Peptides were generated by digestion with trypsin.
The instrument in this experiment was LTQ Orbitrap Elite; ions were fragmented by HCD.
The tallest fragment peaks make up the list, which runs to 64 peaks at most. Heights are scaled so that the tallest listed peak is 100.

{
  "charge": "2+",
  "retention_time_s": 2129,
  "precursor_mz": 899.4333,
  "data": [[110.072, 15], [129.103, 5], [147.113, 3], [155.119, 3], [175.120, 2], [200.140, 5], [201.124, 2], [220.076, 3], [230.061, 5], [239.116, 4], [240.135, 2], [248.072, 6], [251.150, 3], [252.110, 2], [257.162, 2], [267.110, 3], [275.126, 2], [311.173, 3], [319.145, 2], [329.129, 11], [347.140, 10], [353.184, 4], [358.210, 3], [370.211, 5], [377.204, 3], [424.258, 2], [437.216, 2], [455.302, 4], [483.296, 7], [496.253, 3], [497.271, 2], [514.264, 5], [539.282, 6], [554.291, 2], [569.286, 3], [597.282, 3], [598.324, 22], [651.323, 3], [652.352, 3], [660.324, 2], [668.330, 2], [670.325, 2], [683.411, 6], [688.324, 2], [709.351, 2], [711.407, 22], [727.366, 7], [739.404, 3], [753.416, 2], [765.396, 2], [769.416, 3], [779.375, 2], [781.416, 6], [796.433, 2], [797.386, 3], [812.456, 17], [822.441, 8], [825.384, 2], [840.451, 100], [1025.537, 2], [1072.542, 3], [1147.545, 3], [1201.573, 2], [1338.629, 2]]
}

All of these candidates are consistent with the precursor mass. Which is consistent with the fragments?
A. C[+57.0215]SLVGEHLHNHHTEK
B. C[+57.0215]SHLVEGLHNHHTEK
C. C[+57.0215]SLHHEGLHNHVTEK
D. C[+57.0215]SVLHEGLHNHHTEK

Answer D: C[+57.0215]SVLHEGLHNHHTEK.

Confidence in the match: very strong
Identified fragments:
147.113	y1 +K
377.204	y3 +TE
514.264	y4 +H
651.323	y5 +H
1072.542	y9
1201.573	y10 +E
1338.629	y11 +H
248.072	b2 +C[+57.0215]S
347.140	b3 +V
597.282	b5 +LH
1147.545	b10
129.103	y1-H2O
496.253	y4-H2O
230.061	b2-H2O
329.129	b3-H2O
220.076	a2
319.145	a3
569.286	a5
437.216	int(LHEG)
110.072	Imm-H